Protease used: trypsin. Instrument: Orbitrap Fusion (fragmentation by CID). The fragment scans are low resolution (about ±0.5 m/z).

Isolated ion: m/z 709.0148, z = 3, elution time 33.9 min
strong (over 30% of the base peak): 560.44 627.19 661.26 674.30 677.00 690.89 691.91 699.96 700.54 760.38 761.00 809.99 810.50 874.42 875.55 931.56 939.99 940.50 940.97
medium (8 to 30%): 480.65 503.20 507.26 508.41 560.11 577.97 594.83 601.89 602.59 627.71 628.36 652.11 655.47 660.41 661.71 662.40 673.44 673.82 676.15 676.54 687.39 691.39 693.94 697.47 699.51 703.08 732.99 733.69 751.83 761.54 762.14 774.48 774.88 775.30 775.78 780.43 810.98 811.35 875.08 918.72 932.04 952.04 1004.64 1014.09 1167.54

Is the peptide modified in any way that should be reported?
No modifications to list.

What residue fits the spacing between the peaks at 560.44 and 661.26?
The spacing of 100.82 matches threonine (T), whose residue mass is 101.05.

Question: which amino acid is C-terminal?
Arginine, i.e. R.

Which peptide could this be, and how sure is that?
VFMEVDSDKDGKITGEQAR
Probability: 99%
Alternative assignments: none in contention

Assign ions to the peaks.
627.19: y17 3+
760.38: y14 2+
939.99: y17 2+
661.26: y6
874.42: y16 2+
809.99: y15 2+
560.44: y5
774.48: y7
480.65: y9 2+
676.54: b12 2+
507.26: b4
601.89: y11 2+
732.99: b13 2+
503.20: y4

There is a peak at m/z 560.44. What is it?
Ion y5 is the peak at m/z 560.44: the last 5 residues (GEQAR), charge 1+.

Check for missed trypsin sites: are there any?
The number of missed sites is 2: after K9 and K12.